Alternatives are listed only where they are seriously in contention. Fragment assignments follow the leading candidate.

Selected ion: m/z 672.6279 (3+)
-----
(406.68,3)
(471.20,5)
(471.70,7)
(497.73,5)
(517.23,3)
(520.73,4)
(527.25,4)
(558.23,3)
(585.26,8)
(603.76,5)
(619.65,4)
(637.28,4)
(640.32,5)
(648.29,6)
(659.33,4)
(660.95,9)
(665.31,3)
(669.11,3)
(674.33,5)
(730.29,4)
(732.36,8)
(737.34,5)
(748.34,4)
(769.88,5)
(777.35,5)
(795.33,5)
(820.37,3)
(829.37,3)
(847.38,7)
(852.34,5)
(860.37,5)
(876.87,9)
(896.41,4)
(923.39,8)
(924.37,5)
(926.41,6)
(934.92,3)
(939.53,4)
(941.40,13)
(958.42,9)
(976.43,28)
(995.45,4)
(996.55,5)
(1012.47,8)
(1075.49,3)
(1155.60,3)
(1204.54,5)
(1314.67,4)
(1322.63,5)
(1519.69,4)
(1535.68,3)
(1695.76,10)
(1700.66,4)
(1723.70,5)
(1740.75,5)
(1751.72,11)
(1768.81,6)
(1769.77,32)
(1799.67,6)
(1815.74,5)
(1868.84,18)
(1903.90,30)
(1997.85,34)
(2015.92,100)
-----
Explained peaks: 732.36 (y6) | 847.38 (y7) | 976.43 (y8) | 1075.49 (y9) | 1204.54 (y10) | 665.31 (b6) | 406.68 (b7^2+) | 941.40 (b8) | 471.20 (b8^2+) | 520.73 (b9^2+) | 585.26 (b10^2+) | 1769.77 (b15) | 1868.84 (b16) | 934.92 (b16^2+) | 829.37 (y7-18) | 958.42 (y8-18) | 648.29 (b6-17) | 795.33 (b7-17) | 923.39 (b8-18) | 924.37 (b8-17) | 1751.72 (b15-18) | 876.87 (b15-17^2+) | 926.41 (b16-17^2+)
Candidates: {"QTKGSYM[Oxidation]EVEDNRSQVE": "99%"}
Molecular formula: C81H130N24O34S; Precursor mass error: -14.0 ppm; Share of listed intensity explained: 37%; Cleavages seen: 8 of 16; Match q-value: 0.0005

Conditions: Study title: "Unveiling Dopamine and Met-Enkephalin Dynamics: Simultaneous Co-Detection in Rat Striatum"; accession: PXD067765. The analysed material came from Rattus norvegicus. Experimental condition: material: striatal slice releasate; extract: C18 microbead capture. Enzyme field: none; sample not digested. Note that the instrument was timsTOF Pro 2.